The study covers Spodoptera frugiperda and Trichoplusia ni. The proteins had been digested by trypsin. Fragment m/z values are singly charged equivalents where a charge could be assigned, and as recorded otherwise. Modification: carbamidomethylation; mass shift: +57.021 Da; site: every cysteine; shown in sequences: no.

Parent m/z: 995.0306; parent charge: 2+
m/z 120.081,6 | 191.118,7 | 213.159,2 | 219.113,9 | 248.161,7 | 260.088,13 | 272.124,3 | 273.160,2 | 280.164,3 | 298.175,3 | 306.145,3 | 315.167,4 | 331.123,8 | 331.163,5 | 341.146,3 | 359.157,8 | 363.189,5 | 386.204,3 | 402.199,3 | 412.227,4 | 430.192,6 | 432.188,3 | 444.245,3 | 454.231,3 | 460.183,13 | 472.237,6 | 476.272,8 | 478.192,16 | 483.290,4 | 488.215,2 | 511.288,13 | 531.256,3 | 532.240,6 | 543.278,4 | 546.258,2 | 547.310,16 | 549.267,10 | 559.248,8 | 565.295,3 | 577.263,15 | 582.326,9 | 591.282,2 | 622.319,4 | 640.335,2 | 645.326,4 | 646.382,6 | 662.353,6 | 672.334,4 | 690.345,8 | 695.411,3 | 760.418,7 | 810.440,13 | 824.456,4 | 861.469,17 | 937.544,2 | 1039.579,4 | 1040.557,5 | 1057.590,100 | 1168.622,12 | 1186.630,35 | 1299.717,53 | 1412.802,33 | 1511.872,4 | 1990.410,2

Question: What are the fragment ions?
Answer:
248.161	y2
363.189	y3
476.272	y4
547.310	y5
646.382	y6
760.418	y7
861.469	y8
1057.590	y10
1186.630	y11
1299.717	y12
1412.802	y13
1511.872	y14
219.113	b2
306.145	b3
478.192	b5
577.263	b6
690.345	b7
1039.579	y10-H2O
1040.557	y10-NH3
1168.622	y11-H2O
460.183	b5-H2O
559.248	b6-H2O
672.334	b7-H2O
191.118	a2
549.267	a6
662.353	a7
213.159	int. VI
260.088	int. SGD
272.124	int. GDV
280.164	int. PVT-H2O
298.175	int. PVT
315.167	int. VTN
331.123	int. ASGD
359.157	int. SGDV
386.204	int. TNVA
511.288	int. PVTNV
582.326	int. PVTNVA
120.081	imm(F)

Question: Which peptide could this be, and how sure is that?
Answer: FASGDVILEPVTNVALDTK
Probability correct: 99%